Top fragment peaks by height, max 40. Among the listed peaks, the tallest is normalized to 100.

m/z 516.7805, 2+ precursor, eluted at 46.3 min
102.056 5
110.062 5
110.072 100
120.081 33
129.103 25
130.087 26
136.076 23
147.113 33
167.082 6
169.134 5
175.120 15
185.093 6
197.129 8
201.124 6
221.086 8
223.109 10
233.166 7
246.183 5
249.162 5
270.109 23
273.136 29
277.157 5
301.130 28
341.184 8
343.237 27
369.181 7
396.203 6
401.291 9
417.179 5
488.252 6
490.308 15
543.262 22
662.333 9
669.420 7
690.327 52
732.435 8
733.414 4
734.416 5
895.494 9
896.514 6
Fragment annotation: Imm-H 110.072; b5 690.327; Imm-F 120.081; y1 147.113; a2 273.136; b2 301.130; y3 343.237; y1-NH3 130.087; y1-H2O 129.103; Imm-Y 136.076; b4 543.262; y4 490.308; a5 662.333; y7 895.494; y6 732.435; int. PV 197.129; b3-H2O 396.203; y2 246.183; int. PV-CO 169.134; Imm-E 102.056; int. YI-CO 249.162; int. YI 277.157
Hits:
1. HYIEFPVK, very high
Modifications: none; Formula: C51H73N11O12; Error: +2.4 ppm; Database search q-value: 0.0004; Measured neutral mass: 1031.546 Da; Termini: one end was not made by the enzyme

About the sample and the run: The sample was sourced from Saccharomyces cerevisiae. Conditions of this sample: material: mitochondria; genotype: fmp40 deletion; method: Orbitrap Exploris 480, DDA positive mode. The protease here was trypsin. Note that fragmentation was by HCD.